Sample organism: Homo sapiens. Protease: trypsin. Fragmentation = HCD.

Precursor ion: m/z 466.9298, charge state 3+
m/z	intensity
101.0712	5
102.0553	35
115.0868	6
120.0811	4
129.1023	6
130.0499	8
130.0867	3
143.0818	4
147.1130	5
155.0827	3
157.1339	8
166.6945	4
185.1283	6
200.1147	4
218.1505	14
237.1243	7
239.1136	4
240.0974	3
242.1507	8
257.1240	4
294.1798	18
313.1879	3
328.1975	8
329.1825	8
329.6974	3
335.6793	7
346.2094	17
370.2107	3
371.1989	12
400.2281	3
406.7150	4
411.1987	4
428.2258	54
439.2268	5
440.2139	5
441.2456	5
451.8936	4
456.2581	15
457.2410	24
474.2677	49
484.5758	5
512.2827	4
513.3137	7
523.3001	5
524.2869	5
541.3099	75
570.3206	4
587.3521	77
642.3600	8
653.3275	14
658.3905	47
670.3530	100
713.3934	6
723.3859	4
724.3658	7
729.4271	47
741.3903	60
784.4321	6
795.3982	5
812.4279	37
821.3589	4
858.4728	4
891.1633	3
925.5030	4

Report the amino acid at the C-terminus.
Lysine (K).

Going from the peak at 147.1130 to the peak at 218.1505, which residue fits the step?
A gap of 71.0375 fits alanine (A), residue mass 71.0371.

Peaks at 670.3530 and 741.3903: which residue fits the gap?
Gap: 71.0373 | Match: alanine (A) | Residue mass: 71.0371

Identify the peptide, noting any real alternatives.
[Carbamyl]-RVELEAALQQAK
Confidence: 0.99
Alternatives: none

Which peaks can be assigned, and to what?
* 101.0712 = immonium Q
* 102.0553 = immonium E
* 115.0868 = internal-AA-CO
* 129.1023 = y1-H2O
* 130.0867 = y1-NH3
* 143.0818 = internal-AA
* 147.1130 = y1
* 157.1339 = internal-AL-CO
* 185.1283 = internal-AL
* 200.1147 = b1
* 218.1505 = y2
* 242.1507 = internal-LQ
* 257.1240 = internal-QQ
* 294.1798 = y5++
* 313.1879 = internal-ALQ
* 328.1975 = y3-H2O
* 329.1825 = y3-NH3
* 329.6974 = y6++
* 335.6793 = b5++
* 346.2094 = y3
* 370.2107 = internal-LQQ
* 371.1989 = b6++
* 400.2281 = a3
* 406.7150 = b7++
* 411.1987 = b3-NH3
* 428.2258 = b3
* 441.2456 = internal-ALQQ
* 456.2581 = y4-H2O
* 457.2410 = y4-NH3
* 474.2677 = y4
* 513.3137 = a4
* 523.3001 = b4-H2O
* 524.2869 = b4-NH3
* 541.3099 = b4
* 570.3206 = y5-NH3
* 587.3521 = y5
* 642.3600 = a5
* 653.3275 = b5-NH3
* 658.3905 = y6
* 670.3530 = b5
* 713.3934 = a6
* 723.3859 = b6-H2O
* 724.3658 = b6-NH3
* 729.4271 = y7
* 741.3903 = b6
* 784.4321 = a7
* 795.3982 = b7-NH3
* 812.4279 = b7
* 858.4728 = y8
* 925.5030 = b8

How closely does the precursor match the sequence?
We calculate m/z 466.9282, so the error is +3.5 ppm.